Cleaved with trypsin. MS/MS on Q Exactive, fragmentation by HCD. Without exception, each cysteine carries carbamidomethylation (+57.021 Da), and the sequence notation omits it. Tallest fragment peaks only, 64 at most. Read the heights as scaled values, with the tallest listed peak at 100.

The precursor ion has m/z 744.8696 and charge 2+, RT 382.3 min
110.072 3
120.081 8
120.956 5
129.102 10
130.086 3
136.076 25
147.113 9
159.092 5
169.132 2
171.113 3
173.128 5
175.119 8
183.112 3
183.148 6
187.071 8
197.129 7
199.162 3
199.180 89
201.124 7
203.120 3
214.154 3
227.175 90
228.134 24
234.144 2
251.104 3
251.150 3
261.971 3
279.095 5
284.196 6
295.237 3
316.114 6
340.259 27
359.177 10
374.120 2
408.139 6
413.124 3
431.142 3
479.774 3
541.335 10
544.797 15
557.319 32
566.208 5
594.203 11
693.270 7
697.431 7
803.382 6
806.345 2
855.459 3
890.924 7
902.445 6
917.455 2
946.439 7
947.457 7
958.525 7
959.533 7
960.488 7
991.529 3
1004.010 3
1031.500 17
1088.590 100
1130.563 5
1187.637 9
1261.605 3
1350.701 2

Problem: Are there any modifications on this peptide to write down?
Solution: No, nothing to report.

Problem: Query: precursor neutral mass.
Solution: The expression (m/z − 1.00728) × 2 evaluates to 1487.725 Da.

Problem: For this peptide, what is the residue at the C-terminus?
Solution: Arginine (R).

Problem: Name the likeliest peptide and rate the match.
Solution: {"INMVEVMDPWVR": "99%"}

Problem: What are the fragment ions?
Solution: 557.319: y4 | 228.134: b2 | 1031.500: y8 | 359.177: b3 | 175.119: y1 | 902.445: y7 | 803.382: y6 | 1130.563: y9 | 159.092: immonium W | 1261.605: y10
Looks chimeric with: ILLIGEEDYVPYMRPPLSK, 3+, precursor 745.07. Ions: 147.113: y1 | 227.175: b2 | 234.144: y2 | 340.259: b3 | 541.335: y5 | 697.431: y6 | 1088.590: y9